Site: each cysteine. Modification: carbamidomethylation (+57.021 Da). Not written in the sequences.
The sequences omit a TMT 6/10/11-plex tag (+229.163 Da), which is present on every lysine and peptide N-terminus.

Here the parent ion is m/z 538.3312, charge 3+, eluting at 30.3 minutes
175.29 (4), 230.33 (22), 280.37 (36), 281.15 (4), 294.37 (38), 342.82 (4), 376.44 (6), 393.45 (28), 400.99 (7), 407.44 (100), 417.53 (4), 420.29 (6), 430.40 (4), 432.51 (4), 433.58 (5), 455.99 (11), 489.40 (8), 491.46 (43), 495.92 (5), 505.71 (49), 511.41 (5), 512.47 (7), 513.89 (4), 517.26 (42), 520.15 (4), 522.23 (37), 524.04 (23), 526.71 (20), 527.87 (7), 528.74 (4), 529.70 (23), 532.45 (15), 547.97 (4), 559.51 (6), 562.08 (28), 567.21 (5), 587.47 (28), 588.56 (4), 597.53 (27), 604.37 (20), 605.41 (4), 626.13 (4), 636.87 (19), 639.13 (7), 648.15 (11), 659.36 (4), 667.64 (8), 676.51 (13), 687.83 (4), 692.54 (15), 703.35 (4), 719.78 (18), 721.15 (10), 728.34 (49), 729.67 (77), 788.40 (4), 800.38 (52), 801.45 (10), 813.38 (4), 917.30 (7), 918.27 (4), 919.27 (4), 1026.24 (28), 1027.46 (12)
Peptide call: KPEPVLATGSR
Estimated confidence: confident
Elemental formula: C66[13C]8H127N17[15N]2O20
Precursor error: +0.2 ppm
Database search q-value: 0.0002
Protein match: Bone morphogenetic protein 1 (BMP1, P13497)
Location: 826-836
Organism: Homo sapiens
Precursor neutral mass: 1611.972 Da
Marked peaks:
y1: 175.29
b1++: 294.37
b2++: 342.82
y8++: 400.99
b3++: 407.44
y4: 420.29
b4++: 455.99
y5: 491.46
b5++: 505.71
y10++: 513.89
parent-H2O+++: 532.45
a1: 559.51
b6++: 562.08
b1: 587.47
b1 M+1: 588.56
b7++: 597.53
y6: 604.37
y6 M+1: 605.41
b8++: 648.15
b9-H2O++ or b2-NH3: 667.64
b9++: 676.51
y7: 703.35
b10++: 719.78
y8: 800.38
y8 M+1: 801.45
b3: 813.38

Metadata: The sample originates from Homo sapiens. Conditions of this sample: run type: fraction series; material: hiPSC-derived pancreatic endocrine cells and adult pancreatic islets (mixed in TMT pool); extract: basic pH reversed-phase peptide fraction. Digestion was done with trypsin. Acquisition details: instrument Orbitrap Fusion, fragmentation CID. Fragments were measured at unit resolution, so match them within 0.5 m/z.